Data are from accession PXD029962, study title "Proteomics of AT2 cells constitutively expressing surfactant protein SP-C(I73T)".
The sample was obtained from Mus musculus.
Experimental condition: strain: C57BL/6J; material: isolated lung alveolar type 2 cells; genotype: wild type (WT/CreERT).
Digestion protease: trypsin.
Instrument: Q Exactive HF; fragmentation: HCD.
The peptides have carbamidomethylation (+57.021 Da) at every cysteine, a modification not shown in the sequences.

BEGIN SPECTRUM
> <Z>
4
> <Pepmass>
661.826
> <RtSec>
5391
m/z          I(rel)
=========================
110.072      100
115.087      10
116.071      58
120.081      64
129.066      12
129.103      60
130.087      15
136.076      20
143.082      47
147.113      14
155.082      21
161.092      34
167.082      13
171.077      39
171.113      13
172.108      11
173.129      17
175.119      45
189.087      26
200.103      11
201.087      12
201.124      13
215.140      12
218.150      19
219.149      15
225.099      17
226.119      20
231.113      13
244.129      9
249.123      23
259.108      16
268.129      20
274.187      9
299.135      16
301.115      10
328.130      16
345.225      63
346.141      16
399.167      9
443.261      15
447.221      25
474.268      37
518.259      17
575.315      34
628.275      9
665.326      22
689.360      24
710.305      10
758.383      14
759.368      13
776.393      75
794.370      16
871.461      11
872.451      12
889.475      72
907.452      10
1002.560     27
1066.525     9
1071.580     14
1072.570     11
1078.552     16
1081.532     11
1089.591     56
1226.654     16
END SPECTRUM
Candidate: STQAAEDKEEESLHSIISNTEAVR, firm, 99%
PTMs: none | Elemental formula: C108H178N32O45 | Theoretical neutral mass: 2643.2624 Da | Explained intensity: 60% | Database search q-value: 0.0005 | Protein: Heat shock protein 75 kDa, mitochondrial (Trap1, Q9CQN1) | Location: 61-84 | Taxon: Mus musculus | Neutral mass: 2643.275 Da | Residues the ladder does not order: S1-T2, Q3-K8, E9-L13
Peak annotations: 175.119 = y1 | 274.187 = y2 | 345.225 = y3 | 474.268 = y4 | 575.315 = y5 | 689.360 = y6 | 776.393 = y7 | 889.475 = y8 | 1002.560 = y9 | 1089.591 = y10 | 1226.654 = y11 | 907.452 = y16(2+) | 189.087 = b2 | 758.383 = y7-H2O | 759.368 = y7-NH3 | 871.461 = y8-H2O | 872.451 = y8-NH3 | 1071.580 = y10-H2O | 1072.570 = y10-NH3 | 171.077 = b2-H2O | 299.135 = b3-H2O | 161.092 = a2 | 115.087 = int. AA-CO | 143.082 = int. AA | 171.113 = int. AV | 172.108 = int. QA-CO | 173.129 = int. SL-CO | 200.103 = int. QA | 201.087 = int. AE | 201.124 = int. SL | 225.099 = int. HS | 244.129 = int. DK | 110.072 = immonium H